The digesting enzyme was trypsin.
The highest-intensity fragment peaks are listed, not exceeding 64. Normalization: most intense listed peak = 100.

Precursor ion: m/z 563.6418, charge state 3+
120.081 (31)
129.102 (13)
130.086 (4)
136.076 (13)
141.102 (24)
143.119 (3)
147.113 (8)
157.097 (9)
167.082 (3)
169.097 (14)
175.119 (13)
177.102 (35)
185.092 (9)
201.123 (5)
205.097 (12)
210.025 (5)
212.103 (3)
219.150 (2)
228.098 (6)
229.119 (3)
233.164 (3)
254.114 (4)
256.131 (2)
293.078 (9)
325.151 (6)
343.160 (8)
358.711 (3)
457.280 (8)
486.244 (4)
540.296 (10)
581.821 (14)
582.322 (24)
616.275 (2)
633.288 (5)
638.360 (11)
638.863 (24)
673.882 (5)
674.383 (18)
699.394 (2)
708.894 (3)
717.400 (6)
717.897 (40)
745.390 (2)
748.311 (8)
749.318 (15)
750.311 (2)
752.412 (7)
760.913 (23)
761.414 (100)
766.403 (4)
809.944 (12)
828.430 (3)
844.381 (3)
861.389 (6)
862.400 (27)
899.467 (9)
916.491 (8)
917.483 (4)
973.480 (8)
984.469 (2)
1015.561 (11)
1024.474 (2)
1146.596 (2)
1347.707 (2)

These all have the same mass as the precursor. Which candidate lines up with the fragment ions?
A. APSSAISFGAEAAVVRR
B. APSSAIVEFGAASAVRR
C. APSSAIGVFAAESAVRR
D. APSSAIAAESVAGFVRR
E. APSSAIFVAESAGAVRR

Choice E, APSSAIFVAESAGAVRR. Matched b and y ions by option: 9 for A, 9 for B, 9 for C, 9 for D and 13 for E.

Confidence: almost certain
Labelled peaks: y1 (175.119); y7++ (358.711); y9 (916.491); y10 (1015.561); y11++ (581.821); y12++ (638.360); y13++ (673.882); y14++ (717.400); y15++ (760.913); b2 (169.097); b3 (256.131); b4 (343.160); b10 (973.480); y7-NH3 (699.394); y8-NH3 (828.430); y9-NH3 (899.467); y14-NH3++ (708.894); y15-NH3++ (752.412); b4-H2O (325.151); a2 (141.102); immonium F (120.081)